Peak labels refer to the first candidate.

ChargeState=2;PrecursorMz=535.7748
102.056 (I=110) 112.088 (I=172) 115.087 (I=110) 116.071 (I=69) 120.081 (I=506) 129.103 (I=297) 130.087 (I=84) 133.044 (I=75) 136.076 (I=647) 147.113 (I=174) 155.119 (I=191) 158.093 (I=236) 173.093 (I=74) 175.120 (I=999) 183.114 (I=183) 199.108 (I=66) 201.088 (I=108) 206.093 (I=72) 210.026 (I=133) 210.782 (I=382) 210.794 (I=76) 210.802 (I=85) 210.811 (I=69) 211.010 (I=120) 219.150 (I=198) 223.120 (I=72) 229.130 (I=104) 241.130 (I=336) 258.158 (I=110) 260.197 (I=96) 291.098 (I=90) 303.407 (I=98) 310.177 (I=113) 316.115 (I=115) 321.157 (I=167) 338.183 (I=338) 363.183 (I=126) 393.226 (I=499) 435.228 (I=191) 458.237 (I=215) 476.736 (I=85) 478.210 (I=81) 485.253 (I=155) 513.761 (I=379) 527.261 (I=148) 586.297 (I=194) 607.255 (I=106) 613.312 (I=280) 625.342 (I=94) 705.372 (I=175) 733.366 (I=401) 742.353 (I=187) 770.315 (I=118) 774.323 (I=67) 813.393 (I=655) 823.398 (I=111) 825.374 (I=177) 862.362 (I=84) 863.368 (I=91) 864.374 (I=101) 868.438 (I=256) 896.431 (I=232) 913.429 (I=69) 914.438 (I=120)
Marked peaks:
y1 +R: 175.12
y2 +Y: 338.18
y3 +F: 485.25
y4 +Q: 613.31
y5 +E: 742.35
y6 +A: 813.39
b2 +TR: 258.16
b4 +AE: 458.24
b5 +Q: 586.30
b6 +F: 733.37
b7 +Y: 896.43
y1-NH3: 158.09
y2-NH3: 321.16
y7-NH3^2+: 476.74
b2-NH3: 241.13
a6: 705.37
a7: 868.44
prec-NH3^2+: 527.26
internal-AE-CO: 173.09
internal-AE: 201.09
imm E: 102.06
imm R-NH3: 112.09
imm F: 120.08
imm Y: 136.08
Likeliest peptide: TRAEQFYR
P(correct): 0.99
Lower-ranked matches: none
Modified residues: none; Chemical formula: C47H71N15O14; Calculated mass: 1069.5305 Da; Protein: 2-oxoglutarate dehydrogenase, mitochondrial (Ogdh1, A8JNU6); Taxon: Drosophila melanogaster; Neutral mass: 1069.535 Da; Stretches of unproven order: T1-R2

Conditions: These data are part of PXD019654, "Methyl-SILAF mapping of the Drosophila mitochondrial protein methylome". The material is from Drosophila melanogaster. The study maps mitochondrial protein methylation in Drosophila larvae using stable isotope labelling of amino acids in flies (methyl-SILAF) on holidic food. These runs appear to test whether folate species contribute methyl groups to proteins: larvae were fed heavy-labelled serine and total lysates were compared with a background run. Digest: trypsin. Frag. method: HCD.